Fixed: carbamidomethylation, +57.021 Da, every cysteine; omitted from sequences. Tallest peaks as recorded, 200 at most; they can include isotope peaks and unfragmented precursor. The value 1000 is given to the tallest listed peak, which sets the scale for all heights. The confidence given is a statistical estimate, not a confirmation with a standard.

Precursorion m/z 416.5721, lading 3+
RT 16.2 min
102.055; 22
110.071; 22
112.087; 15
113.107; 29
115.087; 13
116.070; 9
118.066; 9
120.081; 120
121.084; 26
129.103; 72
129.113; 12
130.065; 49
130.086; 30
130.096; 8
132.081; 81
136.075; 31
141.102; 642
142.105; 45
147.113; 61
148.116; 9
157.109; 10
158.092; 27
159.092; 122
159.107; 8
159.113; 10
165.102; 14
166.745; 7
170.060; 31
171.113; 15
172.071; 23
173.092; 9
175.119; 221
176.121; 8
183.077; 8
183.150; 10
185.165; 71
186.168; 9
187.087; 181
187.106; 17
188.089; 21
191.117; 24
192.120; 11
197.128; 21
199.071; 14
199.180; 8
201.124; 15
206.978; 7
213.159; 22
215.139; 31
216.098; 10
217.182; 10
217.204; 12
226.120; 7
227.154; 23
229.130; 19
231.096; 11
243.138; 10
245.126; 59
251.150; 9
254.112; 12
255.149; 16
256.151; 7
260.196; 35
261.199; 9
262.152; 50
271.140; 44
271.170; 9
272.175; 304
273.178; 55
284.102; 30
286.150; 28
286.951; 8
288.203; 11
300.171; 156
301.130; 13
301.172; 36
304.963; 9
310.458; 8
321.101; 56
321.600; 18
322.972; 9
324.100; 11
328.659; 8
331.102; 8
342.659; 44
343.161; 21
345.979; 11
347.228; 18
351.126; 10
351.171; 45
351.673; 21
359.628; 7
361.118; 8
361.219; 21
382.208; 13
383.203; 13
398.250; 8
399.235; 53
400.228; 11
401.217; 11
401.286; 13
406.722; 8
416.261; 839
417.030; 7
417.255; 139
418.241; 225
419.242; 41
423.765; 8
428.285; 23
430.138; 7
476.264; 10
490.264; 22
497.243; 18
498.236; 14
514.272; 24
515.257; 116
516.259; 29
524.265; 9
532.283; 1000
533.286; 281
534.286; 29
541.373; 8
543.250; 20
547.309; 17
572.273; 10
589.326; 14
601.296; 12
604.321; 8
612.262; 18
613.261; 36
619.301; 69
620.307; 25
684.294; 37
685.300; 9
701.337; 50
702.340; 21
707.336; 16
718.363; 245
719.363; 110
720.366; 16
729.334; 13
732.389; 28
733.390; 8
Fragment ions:
- 102.055: imm E
- 129.103: y1-H2O
- 130.086: y1-NH3
- 147.113: y1
- 148.116: y1 isotope
- 260.196: y2
- 261.199: y2 isotope
- 347.228: y3
- 428.285: b4
- 476.264: y4
- 541.373: b5
- 547.309: y5
- 707.336: y6
Proposed sequence: KVTVICAESIK
How sure: 0.90
Elemental formula: C54H98N14O17S | Calculated monoisotopic mass: 1246.6955 Da | Precursor error: -0.8 ppm | Bond coverage: 7 of 10 | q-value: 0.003

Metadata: The biological material was derived from Anncaliia algerae. The sample: material: purified polar tubes from germinated spores; extract: 2.5% SDS extract. The digest was prepared with trypsin. Mass spectrometer: Q Exactive HF. Fragmentation method: HCD.